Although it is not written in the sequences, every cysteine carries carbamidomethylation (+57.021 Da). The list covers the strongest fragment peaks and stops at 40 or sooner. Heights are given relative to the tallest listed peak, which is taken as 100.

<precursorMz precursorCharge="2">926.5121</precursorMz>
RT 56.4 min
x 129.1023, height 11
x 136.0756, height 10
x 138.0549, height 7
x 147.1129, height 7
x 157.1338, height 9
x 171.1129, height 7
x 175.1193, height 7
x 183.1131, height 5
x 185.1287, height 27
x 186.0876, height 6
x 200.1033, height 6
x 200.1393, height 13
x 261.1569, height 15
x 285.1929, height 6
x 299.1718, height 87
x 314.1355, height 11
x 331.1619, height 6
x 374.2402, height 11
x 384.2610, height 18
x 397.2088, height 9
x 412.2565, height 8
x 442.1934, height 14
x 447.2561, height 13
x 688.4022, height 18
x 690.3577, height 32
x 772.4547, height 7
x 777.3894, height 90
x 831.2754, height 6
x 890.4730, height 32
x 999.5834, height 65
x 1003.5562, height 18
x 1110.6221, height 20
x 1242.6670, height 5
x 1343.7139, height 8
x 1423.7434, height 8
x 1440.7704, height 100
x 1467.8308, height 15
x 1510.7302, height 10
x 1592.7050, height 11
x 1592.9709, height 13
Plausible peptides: {"LANLPTDQPTINSIINK": 0.99}
Chemical formula: C81H138N22O27; Precursor error: -0.3 ppm; Share of listed intensity explained: 58%; Bond coverage: 10 of 16; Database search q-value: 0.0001
Fragment assignments:
y(1)-H2O 129.1023
y(1) 147.1129
a(2) 157.1338
b(2) 185.1287
AN internal 186.0876
y(2) 261.1569
b(3) 299.1718
PTD internal 314.1355
y(3) 374.2402
a(4) 384.2610
b(4) 412.2565
PTDQ internal 442.1934
y(6) 688.4022
y(9) 999.5834
y(10)-NH3 1110.6221
y(11) 1242.6670
y(12) 1343.7139
y(13)-NH3 1423.7434
y(13) 1440.7704

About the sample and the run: organism=Schistosoma mansoni. Recorded for this sample: material: esophageal fragment; time: adult, 45 days after mouse infection. The digesting enzyme was trypsin.